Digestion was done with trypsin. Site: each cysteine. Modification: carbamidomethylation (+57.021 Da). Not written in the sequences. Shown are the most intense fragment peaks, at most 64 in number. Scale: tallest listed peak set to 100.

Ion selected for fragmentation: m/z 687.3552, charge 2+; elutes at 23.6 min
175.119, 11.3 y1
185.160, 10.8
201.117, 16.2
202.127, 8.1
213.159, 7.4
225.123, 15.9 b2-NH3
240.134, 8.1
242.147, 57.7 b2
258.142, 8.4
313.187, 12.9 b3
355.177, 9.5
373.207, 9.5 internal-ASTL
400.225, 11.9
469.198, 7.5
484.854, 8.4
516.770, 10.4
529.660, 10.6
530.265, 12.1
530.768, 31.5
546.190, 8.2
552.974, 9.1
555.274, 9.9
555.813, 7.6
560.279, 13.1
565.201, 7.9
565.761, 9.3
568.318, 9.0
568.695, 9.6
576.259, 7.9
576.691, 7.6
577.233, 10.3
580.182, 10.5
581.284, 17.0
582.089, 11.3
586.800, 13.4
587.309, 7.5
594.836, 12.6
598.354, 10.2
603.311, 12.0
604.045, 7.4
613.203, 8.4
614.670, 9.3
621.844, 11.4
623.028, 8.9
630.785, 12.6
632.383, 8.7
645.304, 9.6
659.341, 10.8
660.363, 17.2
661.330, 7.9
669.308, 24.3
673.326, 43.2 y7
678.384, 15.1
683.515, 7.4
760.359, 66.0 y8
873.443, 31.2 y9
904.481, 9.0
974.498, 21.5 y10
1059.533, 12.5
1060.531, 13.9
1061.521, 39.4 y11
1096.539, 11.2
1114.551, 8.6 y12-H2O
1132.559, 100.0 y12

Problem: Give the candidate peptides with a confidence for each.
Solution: IQASTLSPTEGGGR (prob. 0.99)

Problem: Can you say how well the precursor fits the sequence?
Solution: With a calculated m/z of 687.3546, the error comes to +0.9 ppm.

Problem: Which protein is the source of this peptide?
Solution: Oxidation resistance protein 1 (TGME49_262390, S8F1M2), residues 722 to 735.

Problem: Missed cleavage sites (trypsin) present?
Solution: No.